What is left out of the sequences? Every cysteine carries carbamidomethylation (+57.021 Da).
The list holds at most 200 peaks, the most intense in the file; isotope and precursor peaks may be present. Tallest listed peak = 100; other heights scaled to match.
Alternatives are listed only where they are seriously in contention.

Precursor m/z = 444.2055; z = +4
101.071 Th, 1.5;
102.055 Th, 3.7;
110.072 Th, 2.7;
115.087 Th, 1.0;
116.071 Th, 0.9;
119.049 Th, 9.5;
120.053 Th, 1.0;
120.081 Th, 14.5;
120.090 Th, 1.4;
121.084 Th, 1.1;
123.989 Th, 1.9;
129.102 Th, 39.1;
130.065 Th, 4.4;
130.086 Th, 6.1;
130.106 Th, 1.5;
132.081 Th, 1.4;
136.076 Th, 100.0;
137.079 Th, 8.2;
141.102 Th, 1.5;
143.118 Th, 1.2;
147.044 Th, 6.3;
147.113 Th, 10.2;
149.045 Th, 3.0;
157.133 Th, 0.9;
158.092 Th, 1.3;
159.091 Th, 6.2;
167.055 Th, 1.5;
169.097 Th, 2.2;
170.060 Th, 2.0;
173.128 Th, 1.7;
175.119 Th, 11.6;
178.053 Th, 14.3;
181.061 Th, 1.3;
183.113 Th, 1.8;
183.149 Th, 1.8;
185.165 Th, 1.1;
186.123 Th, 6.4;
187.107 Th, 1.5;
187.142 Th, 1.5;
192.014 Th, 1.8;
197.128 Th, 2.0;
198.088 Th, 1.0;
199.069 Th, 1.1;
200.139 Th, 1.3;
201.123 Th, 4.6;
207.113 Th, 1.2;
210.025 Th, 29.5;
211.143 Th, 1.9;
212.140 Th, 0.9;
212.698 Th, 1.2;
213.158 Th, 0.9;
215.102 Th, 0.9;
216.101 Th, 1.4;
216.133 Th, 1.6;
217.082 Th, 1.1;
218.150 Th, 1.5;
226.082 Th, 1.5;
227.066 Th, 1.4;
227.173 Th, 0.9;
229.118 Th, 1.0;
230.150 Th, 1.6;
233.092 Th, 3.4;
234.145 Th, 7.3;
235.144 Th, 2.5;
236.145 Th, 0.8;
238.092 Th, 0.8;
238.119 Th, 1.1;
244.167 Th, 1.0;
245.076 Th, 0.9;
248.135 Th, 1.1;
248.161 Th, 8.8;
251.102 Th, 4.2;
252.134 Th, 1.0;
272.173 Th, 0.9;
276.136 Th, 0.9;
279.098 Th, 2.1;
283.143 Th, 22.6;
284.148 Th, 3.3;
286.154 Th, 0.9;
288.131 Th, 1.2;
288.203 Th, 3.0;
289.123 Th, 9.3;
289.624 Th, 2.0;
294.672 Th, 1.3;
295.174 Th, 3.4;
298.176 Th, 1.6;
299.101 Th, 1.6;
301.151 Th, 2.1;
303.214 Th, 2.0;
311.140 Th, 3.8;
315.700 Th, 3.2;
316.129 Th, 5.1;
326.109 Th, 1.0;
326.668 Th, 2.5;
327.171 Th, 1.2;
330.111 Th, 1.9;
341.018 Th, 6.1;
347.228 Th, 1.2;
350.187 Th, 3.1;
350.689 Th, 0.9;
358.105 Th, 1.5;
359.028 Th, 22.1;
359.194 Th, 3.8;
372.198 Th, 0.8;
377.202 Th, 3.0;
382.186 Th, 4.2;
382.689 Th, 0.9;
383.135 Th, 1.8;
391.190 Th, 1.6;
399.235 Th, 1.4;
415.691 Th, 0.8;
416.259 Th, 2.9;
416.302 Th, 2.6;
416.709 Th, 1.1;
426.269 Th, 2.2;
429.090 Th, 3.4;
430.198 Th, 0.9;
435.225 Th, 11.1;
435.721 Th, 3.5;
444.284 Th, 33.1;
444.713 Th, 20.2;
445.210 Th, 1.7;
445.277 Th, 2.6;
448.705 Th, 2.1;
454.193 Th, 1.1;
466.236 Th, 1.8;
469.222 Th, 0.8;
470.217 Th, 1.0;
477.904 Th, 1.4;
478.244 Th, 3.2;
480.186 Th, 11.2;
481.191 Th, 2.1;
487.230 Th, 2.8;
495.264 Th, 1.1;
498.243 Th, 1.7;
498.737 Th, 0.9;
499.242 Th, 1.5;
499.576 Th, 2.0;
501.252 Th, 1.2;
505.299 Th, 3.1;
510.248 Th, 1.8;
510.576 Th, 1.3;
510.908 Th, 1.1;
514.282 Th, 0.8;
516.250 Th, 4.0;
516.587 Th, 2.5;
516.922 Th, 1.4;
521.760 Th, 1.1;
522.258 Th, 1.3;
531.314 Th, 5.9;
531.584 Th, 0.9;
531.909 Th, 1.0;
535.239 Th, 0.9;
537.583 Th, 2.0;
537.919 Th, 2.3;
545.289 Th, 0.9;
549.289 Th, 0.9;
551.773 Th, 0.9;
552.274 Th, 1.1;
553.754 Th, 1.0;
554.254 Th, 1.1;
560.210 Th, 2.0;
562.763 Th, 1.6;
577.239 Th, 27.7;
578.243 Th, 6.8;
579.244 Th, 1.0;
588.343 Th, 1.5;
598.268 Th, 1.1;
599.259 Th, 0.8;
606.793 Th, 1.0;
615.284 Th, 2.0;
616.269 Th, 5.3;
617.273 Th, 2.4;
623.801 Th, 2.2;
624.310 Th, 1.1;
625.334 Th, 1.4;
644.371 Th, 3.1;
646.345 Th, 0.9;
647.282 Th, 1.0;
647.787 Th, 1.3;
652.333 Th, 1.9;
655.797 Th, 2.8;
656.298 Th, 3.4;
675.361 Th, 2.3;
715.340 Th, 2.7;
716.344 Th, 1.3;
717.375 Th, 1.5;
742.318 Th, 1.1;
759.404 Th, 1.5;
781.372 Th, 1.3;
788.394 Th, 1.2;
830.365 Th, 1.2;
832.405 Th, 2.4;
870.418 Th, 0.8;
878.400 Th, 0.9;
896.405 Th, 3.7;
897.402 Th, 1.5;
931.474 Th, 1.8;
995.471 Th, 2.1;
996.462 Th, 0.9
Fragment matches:
147.113: y1+
248.161: y2+
377.202: y3+
505.299: y4+
652.333: y5+
326.668: y5++
781.372: y6+
391.190: y6++
896.405: y7+
448.705: y7++
995.471: y8+
498.243: y8++
562.763: y9++
655.797: y10++
537.583: y13+++
279.098: b2+
878.400: b7+
129.102: y1-H2O+
130.086: y1-NH3+
230.150: y2-H2O+
116.071: y2-NH3++
359.194: y3-H2O+
294.672: y5-CH4SO++
717.375: y6-CH4SO+
382.186: y6-H2O++
832.405: y7-CH4SO+
416.709: y7-CH4SO++
931.474: y8-CH4SO+
466.236: y8-CH4SO++
553.754: y9-H2O++
554.254: y9-NH3++
623.801: y10-CH4SO++
647.282: y10-NH3++
251.102: a2+
301.151: internal-DGK
487.230: internal-DGKW
102.055: immonium E
136.076: immonium Y
159.091: immonium W
130.106: y1-H2O+ 13C
137.079: immonium Y 13C
327.171: y5++ 13C
382.689: y6-H2O++ 13C
537.919: y13+++ 13C
647.787: y10-NH3++ 13C
656.298: y10++ 13C
897.402: y7+ 13C
Candidates:
1) YDGKWEVDEM(ox)KETK	very strong
Modified residues: oxidation on M10
Molecular formula: C77H116N18O28S
Share of listed intensity explained: 34%
Bonds covered: 12 of 13
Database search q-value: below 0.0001
Organism: Mus musculus
Measured neutral mass: 1772.793 Da
Order taken from the database: G3-K4

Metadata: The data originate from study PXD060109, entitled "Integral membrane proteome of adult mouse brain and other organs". Sample: Mus musculus. The sample: genotype: wild type; material: lung; extract: integral membrane fraction (carbonate-extracted); time: adult. Digestion: trypsin.